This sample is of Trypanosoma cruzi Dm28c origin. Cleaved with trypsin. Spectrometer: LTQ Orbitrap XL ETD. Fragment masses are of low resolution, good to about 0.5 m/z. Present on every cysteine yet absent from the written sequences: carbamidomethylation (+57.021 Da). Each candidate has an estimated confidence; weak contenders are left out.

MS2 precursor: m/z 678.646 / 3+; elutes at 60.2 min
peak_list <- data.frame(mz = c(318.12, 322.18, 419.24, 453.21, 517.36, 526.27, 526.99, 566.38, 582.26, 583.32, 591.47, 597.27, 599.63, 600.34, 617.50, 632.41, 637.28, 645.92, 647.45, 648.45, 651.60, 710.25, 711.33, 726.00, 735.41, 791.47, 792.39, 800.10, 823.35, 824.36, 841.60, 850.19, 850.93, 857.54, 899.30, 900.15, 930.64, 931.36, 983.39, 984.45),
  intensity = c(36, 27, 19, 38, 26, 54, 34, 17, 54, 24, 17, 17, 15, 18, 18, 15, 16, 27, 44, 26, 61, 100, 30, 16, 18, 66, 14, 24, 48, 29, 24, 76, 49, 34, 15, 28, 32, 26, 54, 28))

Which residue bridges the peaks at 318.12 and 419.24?
The residue matching the gap of 101.12 is threonine (T), residue mass 101.05.

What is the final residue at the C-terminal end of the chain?
Arginine, R.

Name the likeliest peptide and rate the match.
{"M(ox)AVTFVGNNTCIQEMFR": 0.99}

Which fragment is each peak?
y2 at 322.18 | y3 at 453.21 | y4 at 582.26 | y5 at 710.25 | y6 at 823.35 | y7 at 983.39 | y9 2+ at 599.63 | b3 at 318.12 | b4 at 419.24 | b5 at 566.38 | b10 2+ at 526.27 | b14 2+ at 791.47 | b16 2+ at 930.64 | y12-H2O 2+ at 726.00 | b10-H2O 2+ at 517.36 | b11-H2O 2+ at 597.27 | a6 at 637.28 | y4 isotope at 583.32 | y5 isotope at 711.33 | y6 isotope at 824.36 | y7 isotope at 984.45

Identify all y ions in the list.
y2, y3, y4, y5, y6, y7 and y9.

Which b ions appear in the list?
b3, b4, b5, b10, b14 and b16.